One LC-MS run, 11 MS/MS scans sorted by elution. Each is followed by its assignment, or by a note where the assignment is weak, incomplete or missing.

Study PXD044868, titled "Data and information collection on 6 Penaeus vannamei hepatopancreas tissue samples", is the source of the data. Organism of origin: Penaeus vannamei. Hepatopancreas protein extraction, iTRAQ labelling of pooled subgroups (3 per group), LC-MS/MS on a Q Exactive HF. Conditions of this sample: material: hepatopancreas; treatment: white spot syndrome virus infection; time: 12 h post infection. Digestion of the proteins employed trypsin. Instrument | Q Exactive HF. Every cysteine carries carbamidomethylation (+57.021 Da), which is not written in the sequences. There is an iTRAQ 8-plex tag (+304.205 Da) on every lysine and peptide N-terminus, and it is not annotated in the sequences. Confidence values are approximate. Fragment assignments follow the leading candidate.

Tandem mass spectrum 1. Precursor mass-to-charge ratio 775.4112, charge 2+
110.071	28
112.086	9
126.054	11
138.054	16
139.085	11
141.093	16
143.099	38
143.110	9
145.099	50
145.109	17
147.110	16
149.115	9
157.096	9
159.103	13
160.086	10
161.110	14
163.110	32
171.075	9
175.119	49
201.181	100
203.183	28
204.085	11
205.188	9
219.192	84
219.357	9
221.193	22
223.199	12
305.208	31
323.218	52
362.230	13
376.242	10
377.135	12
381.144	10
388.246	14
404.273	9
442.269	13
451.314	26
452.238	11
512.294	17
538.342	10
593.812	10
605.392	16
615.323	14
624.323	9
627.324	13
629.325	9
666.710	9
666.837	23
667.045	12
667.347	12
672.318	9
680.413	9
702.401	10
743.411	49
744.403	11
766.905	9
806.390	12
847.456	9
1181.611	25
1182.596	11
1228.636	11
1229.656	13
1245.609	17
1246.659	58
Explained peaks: prec-CH4SO++ at 743.411; y1+ at 451.314; y2+ at 538.342; prec-NH3++ at 766.905; b3+ at 624.323; y4+ at 680.413
Sequence: M[Oxidation]TAMDAASK
Est. probability: 0.75
Other candidates: MTAM[Oxidation]DAASK (0.10)
These differ only in where the modification sits.
Observed mass: 1548.808 Da

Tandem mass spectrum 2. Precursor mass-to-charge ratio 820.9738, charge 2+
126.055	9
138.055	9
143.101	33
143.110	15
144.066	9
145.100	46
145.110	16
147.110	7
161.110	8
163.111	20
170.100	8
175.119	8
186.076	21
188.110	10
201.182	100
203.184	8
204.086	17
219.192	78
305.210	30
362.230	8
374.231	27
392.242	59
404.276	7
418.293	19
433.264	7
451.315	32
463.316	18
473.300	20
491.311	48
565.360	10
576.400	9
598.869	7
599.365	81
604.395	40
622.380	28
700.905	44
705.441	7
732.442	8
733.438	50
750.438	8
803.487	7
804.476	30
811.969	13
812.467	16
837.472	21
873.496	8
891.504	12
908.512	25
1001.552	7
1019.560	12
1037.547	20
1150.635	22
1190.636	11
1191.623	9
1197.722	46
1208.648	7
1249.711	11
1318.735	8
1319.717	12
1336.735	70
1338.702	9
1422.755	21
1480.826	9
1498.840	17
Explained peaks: b1+ at 392.242; b4+ at 733.438; b2+ at 491.311; b3+ at 604.395; y1+ at 451.315; b5+ at 804.476; whole tag at 305.210; y3+ at 622.380; y6+ at 908.512; y8+ at 1150.635; y5+ at 837.472; y7+ at 1037.547; b2-H2O+ at 473.300; a2+ at 463.316; prec-NH3++ at 812.467; prec-H2O++ at 811.969; b6+ at 891.504; b7+ at 1019.560; b9+ at 1190.636; y9+ at 1249.711; y2+ at 565.360; a3+ at 576.400; b6-H2O+ at 873.496; y4+ at 750.438; b7-H2O+ at 1001.552; a4+ at 705.441
Sequence: SVLEASQGNK
Est. probability: 0.99
Other candidates: none
Error: -1.5 ppm
Protein match: Toll-interacting protein (G8GV24)
Location: 248-257
Observed mass: 1639.933 Da

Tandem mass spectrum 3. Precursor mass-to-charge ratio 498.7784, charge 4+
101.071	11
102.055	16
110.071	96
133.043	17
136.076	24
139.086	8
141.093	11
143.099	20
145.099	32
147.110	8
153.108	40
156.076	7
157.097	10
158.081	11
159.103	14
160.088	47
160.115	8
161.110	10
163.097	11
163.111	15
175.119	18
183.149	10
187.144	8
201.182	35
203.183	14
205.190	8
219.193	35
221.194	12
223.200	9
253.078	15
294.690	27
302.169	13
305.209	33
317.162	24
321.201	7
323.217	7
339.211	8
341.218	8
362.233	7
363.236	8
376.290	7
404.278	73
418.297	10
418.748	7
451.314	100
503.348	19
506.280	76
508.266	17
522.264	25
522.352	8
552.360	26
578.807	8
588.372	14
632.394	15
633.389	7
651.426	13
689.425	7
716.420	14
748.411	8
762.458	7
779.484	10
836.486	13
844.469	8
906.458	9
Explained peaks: y1+ at 451.314; H immonium at 110.071; b1+ at 404.278; whole tag at 305.209; y2++ at 294.690; b6++ at 522.264; b2+ at 503.348; C(cam) immonium at 133.043; E immonium at 102.055; b3+ at 632.394; y2+ at 588.372; y4+ at 836.486; b5+ at 906.458; b7++ at 578.807; a1+ at 376.290; y3+ at 689.425; y4++ at 418.748
Sequence: VVECNHIFTHK
Est. probability: 0.99
Other candidates: none
Error: -1.4 ppm
Protein match: Bleomycin hydrolase (C7M84_016937, A0A423SLU1)
Location: 45-55
Observed mass: 1991.084 Da

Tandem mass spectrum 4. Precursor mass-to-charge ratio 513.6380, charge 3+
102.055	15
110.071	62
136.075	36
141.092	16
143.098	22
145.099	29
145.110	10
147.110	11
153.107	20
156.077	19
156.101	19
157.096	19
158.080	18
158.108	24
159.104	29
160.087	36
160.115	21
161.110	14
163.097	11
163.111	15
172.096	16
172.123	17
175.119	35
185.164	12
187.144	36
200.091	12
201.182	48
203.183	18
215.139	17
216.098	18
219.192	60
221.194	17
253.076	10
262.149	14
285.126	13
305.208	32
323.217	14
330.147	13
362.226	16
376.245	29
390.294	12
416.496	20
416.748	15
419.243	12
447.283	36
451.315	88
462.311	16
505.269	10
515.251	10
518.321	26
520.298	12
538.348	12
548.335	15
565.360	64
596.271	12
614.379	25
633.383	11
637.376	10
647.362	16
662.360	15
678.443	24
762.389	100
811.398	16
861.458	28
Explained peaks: b5+ at 762.389; y1+ at 451.315; y2+ at 565.360; b2+ at 447.283; whole tag at 305.208; b1+ at 376.245; b6+ at 861.458; b3+ at 518.321; y3+ at 678.443; b4+ at 647.362; E immonium at 102.055; y2-NH3+ at 548.335
Sequence: AAAEDVINK
Est. probability: 0.99
Other candidates: none
Error: -0.2 ppm
Protein match: Dystonin (C7M84_001424, A0A423TTR8)
Location: 2724-2732
Observed mass: 1537.892 Da

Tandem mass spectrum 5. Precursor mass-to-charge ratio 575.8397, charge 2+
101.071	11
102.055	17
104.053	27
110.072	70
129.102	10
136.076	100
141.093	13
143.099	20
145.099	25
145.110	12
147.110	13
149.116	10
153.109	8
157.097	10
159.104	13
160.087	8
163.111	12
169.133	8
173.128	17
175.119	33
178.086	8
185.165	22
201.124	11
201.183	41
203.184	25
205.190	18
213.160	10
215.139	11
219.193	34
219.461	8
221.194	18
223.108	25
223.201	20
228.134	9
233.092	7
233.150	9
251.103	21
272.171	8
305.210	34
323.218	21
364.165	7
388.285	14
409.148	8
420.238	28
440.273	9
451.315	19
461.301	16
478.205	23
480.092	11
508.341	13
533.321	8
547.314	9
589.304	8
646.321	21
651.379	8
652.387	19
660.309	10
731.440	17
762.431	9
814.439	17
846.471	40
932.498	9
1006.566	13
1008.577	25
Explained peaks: whole tag at 305.210; y1+ at 175.119; b1+ at 420.238; y6+ at 731.440; Q immonium at 101.071; b4+ at 762.431; b2+ at 533.321
Sequence: DITQLTR
Est. probability: 0.90
Other candidates: none
Error: -1.0 ppm
Observed mass: 1149.665 Da

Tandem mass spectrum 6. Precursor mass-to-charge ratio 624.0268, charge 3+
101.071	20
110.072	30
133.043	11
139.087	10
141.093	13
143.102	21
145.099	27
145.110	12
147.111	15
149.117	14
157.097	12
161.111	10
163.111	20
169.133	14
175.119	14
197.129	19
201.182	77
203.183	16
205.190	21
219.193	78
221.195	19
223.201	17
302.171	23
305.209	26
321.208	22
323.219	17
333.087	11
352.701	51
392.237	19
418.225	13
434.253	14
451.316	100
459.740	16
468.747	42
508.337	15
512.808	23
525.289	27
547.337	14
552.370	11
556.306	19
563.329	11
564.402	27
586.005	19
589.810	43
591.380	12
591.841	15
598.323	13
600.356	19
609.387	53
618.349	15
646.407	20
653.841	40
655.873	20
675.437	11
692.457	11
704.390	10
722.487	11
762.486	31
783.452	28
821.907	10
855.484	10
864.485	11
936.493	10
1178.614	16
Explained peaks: y1+ at 451.316; b3++ at 352.701; b7++ at 589.810; b5++ at 468.747; b8++ at 653.841; b6++ at 525.289; y2+ at 564.402; Q immonium at 101.071; b7+ at 1178.614; b5-H2O++ at 459.740; prec-NH3+++ at 618.349; b4++ at 418.225; y3+ at 692.457; y3-NH3+ at 675.437; b5+ at 936.493; b3+ at 704.390
Sequence: RQDMTLEQLK
Est. probability: 0.99
Other candidates: none
Error: -0.9 ppm
Protein match: Progestin membrane receptor component 1 (C7M84_000766, A0A3R7QW84)
Location: 132-141
Observed mass: 1869.059 Da

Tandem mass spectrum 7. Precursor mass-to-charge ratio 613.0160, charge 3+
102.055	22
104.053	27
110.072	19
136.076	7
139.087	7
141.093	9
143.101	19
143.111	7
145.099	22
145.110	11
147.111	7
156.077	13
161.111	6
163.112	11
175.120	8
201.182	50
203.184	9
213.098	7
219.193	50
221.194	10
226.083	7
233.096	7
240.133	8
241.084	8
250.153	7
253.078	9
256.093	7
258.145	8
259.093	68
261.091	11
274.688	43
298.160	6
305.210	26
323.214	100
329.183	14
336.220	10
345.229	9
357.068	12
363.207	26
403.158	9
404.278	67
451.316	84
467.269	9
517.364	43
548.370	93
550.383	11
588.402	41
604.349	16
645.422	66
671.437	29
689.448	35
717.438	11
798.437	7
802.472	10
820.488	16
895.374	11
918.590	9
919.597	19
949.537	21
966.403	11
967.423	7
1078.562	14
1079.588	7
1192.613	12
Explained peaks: y3++ at 323.214; y2+ at 548.370; y1+ at 451.316; EE internal at 259.093; b1+ at 404.278; y3+ at 645.422; b2+ at 517.364; y2++ at 274.688; b3+ at 588.402; b4+ at 689.448; b4-H2O+ at 671.437; M immonium at 104.053; whole tag at 305.210; E immonium at 102.055; b6+ at 949.537; b5+ at 820.488; b7+ at 1078.562; b8+ at 1192.613; ME internal at 261.091; b5-H2O+ at 802.472; TM internal at 233.096
Sequence: VIATMEENPPK
Est. probability: 0.99
Other candidates: none
Error: -0.8 ppm
Protein match: Signal peptidase complex subunit 2 (C7M84_006251, A0A3R7PKZ7)
Location: 5-15
Observed mass: 1836.026 Da

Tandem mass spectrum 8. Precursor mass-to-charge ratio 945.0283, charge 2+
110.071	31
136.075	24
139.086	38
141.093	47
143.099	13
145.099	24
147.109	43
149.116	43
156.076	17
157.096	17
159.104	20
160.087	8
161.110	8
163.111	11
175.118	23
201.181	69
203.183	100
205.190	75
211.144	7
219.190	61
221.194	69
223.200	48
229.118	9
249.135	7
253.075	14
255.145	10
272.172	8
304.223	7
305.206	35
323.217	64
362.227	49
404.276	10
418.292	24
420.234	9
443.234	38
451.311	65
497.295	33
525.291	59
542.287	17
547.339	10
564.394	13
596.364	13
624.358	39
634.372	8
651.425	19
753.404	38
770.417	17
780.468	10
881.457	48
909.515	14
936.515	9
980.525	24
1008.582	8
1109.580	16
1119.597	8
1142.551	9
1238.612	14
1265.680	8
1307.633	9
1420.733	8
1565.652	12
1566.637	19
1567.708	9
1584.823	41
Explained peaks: y1+ at 451.311; b2+ at 525.291; b1+ at 362.227; b5+ at 881.457; b3+ at 624.358; b4+ at 753.404; a2+ at 497.295; Y immonium at 136.075; b6+ at 980.525; y3+ at 651.425; b7+ at 1109.580; y5+ at 909.515; b8+ at 1238.612; a3+ at 596.364; y2+ at 564.394; y4+ at 780.468; prec-NH3++ at 936.515; b9-H2O+ at 1307.633; y6+ at 1008.582; y8+ at 1265.680; b10-H2O+ at 1420.733; y7-NH3+ at 1119.597
Sequence: GYVEQVEESLK
Est. probability: 0.99
Other candidates: none
Error: +0.9 ppm
Protein match: glycerophosphocholine cholinephosphodiesterase (C7M84_000039, A0A423TXM4)
Location: 273-283
Observed mass: 1888.042 Da

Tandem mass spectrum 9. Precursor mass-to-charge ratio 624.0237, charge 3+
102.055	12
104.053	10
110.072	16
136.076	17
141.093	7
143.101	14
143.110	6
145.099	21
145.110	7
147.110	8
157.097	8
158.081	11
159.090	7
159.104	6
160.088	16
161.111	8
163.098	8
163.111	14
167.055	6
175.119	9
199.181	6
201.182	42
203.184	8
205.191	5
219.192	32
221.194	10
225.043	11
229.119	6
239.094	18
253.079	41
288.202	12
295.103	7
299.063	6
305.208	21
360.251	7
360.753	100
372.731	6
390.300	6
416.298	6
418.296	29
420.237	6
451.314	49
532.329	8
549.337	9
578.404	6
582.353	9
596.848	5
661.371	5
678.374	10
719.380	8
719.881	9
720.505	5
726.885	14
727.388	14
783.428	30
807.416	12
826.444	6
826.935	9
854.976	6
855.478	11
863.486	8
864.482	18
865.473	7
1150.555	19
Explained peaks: y3++ at 360.753; y1+ at 451.314; b1+ at 418.296; b7+ at 1150.555; y9++ iso1 at 727.388; y9++ at 726.885; b4+ at 807.416; E immonium at 102.055; b3+ at 678.374; M immonium at 104.053; b2+ at 549.337; y6++ at 532.329; a1+ at 390.300; y3+ at 720.505; y8++ at 661.371; y7++ at 596.848
Sequence: LMEEVEDLRK
Est. probability: 0.99
Other candidates: none
Error: +0.1 ppm
Protein match: Putative RNA-binding protein Luc7-like 2 (C7M84_005105, A0A3R7P5T0)
Location: 155-164
Observed mass: 1869.049 Da

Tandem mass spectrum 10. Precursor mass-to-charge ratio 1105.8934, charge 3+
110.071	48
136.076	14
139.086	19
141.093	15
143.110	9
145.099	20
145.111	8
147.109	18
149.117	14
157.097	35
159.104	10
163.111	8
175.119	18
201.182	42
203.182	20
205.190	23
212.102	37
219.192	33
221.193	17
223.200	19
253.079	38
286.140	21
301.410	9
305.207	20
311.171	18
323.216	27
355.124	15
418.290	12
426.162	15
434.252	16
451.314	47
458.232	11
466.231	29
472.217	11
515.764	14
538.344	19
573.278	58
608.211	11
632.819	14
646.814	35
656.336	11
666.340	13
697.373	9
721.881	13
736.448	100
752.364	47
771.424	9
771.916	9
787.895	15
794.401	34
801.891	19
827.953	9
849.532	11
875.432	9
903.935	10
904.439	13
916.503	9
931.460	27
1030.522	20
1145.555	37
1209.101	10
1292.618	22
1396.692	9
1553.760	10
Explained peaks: y4+ at 736.448; b7++ at 573.278; H immonium at 110.071; b10++ at 752.364; y1+ at 451.314; b7+ at 1145.555; PN internal at 212.102; b8++ at 646.814; b4+ at 794.401; b5++ at 466.231; b5+ at 931.460; b8+ at 1292.618; IGD internal at 286.140; b6+ at 1030.522; y2+ at 538.344; b11++ at 801.891; PNV internal at 311.171; b1+ at 434.252; b6++ at 515.764; b3+ at 666.340; b13++ iso1 at 904.439; y5+ at 849.532; b13++ at 903.935; b12++ at 875.432; y10+ at 1396.692
Sequence: ETMQHVDFPNVFGIGDCTNLPTSK
Est. probability: 0.99
Other candidates: none
Error: +1.8 ppm
Protein match: Sulfide:quinone oxidoreductase, mitochondrial (C7M84_002217, A0A423TRI4)
Location: 218-241
Observed mass: 3314.658 Da

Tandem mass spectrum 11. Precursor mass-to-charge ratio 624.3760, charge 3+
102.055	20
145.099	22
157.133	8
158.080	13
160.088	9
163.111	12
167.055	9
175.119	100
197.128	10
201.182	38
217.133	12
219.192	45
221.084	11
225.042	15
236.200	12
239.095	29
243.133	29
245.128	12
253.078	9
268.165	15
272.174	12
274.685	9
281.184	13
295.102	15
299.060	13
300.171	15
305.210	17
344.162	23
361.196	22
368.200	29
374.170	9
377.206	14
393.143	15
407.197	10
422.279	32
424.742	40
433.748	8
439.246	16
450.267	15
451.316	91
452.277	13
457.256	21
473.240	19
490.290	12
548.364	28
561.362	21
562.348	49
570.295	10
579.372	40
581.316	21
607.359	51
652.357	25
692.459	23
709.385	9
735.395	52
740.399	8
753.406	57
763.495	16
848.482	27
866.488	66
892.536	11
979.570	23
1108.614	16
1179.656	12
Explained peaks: y1+ at 451.316; b5+ at 866.488; b4+ at 753.406; b4-H2O+ at 735.395; y2-NH3+ at 562.348; y2+ at 579.372; b5-H2O+ at 848.482; b3+ at 652.357; y3+ at 692.459; b6+ at 979.570; b2+ at 581.316; y2-H2O+ at 561.362; E immonium at 102.055; whole tag at 305.210; y4+ at 763.495; b7+ at 1108.614; b1+ at 452.277; b8+ at 1179.656; y5+ at 892.536
Sequence: FEATILEALQK
Est. probability: 0.99
Other candidates: none
Error: +1.9 ppm
Observed mass: 1870.106 Da